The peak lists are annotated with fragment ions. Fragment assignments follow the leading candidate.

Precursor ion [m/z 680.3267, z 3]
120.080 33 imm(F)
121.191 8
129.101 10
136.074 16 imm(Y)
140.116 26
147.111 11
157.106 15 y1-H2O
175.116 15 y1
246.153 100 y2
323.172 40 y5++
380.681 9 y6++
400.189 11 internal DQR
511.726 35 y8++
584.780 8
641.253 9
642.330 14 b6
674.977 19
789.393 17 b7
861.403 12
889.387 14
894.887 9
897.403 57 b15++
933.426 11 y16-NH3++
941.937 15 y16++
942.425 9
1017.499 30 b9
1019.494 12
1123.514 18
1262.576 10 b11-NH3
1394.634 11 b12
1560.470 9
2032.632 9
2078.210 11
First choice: RPPGYAFIDFDDQRDAR - very high, 99%
Matched intensity: 69%
Bond coverage: 8 of 16
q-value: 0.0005
Order not fixed by the main ion series: P2-A6, I8-D9, F10-D11, Q13-D15

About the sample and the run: The protein sample was treated with trypsin for digestion. Acquisition: HCD on Orbitrap Exploris 480.